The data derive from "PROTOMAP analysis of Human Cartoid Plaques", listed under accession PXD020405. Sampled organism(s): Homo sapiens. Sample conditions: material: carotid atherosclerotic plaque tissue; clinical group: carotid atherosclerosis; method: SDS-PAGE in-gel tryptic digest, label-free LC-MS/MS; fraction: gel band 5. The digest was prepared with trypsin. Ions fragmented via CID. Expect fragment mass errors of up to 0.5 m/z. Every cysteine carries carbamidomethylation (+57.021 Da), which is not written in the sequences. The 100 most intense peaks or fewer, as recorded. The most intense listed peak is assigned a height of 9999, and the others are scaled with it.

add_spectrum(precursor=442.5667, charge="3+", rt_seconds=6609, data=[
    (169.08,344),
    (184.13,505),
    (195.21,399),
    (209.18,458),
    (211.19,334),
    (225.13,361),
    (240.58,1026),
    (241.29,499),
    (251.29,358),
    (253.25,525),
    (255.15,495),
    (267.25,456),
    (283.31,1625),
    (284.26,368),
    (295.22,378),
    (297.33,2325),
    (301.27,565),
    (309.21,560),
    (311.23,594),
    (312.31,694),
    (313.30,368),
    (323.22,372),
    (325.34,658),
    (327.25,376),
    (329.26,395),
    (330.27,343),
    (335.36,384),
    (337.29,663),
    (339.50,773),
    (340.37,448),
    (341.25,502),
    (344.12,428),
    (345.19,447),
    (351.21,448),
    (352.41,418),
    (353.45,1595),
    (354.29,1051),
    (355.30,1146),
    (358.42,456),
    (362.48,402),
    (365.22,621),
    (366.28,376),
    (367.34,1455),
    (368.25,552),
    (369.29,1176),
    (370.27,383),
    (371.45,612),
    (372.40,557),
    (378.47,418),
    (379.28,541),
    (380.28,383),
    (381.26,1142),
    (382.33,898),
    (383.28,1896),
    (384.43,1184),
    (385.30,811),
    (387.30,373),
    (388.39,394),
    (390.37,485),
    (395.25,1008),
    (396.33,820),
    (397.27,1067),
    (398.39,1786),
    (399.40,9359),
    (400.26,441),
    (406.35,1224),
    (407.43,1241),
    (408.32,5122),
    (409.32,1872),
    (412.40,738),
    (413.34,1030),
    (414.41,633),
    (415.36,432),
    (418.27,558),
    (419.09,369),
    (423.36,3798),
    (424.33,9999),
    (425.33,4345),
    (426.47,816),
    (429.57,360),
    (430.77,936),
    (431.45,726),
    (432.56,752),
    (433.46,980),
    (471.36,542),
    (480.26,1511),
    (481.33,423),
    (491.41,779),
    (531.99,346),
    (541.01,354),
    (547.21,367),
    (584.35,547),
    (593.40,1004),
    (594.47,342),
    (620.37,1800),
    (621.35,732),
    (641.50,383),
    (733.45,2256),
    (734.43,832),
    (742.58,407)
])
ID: HQDVLLSEQTR
Match confidence: outside chance
Other contenders: RDHALLEEQSK (outside chance)
Assigned peaks, assuming the first:
* 240.58 = b4²⁺
* 297.33 = b5²⁺
* 367.34 = y6²⁺
* 381.26 = b3
* 397.27 = b7²⁺
* 480.26 = b4
* 481.33 = b4 isotope
* 593.40 = b5
* 594.47 = b5 isotope
* 620.37 = y5
* 621.35 = y5 isotope
* 733.45 = y6
* 734.43 = y6 isotope